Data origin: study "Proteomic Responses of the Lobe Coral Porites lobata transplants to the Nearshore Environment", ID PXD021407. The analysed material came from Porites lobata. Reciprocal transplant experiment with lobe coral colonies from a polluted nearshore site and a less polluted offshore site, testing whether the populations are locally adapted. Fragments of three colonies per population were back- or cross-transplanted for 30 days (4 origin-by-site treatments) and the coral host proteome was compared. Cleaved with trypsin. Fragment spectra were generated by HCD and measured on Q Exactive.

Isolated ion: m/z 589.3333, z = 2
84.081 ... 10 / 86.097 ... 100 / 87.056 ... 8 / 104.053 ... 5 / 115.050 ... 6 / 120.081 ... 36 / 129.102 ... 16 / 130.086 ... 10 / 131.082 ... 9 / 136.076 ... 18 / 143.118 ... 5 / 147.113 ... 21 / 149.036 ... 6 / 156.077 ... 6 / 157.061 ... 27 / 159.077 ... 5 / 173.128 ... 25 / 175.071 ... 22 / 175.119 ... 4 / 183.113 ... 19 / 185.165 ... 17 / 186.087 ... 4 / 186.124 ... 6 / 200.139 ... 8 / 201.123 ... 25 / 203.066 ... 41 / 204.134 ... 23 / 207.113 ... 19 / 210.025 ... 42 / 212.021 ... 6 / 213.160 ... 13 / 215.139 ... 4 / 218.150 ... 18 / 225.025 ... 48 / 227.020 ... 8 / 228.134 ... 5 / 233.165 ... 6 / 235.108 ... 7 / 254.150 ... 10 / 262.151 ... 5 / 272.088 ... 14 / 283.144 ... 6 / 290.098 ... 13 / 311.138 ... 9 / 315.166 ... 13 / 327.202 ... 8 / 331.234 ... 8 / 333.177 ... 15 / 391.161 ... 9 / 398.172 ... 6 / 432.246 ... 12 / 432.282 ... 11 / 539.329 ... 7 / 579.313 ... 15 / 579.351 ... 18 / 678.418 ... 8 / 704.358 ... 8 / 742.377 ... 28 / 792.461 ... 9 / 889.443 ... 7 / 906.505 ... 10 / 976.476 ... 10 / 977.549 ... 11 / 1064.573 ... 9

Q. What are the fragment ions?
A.
- 86.097: immonium L/I
- 120.081: immonium F
- 173.128: a_2
- 201.123: b_2
- 147.113: y_1
- 183.113: b_2-H2O
- 579.351: y_5
- 218.150: y_2
- 129.102: y_1-H2O
- 432.282: y_4
- 977.549: y_9
- 84.081: immonium K-NH3
- 254.150: b_3-H2O
- 906.505: y_8
- 130.086: y_1-NH3
- 1064.573: y_10
- 792.461: y_7
- 678.418: y_6
- 87.056: immonium N
- 200.139: y_2-H2O
- 331.234: y_3

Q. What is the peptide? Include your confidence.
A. LSANNVFTIAK
How sure: very strong, 99%

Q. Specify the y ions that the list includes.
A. y1, y2, y3, y4, y5, y6, y7, y8, y9 and y10.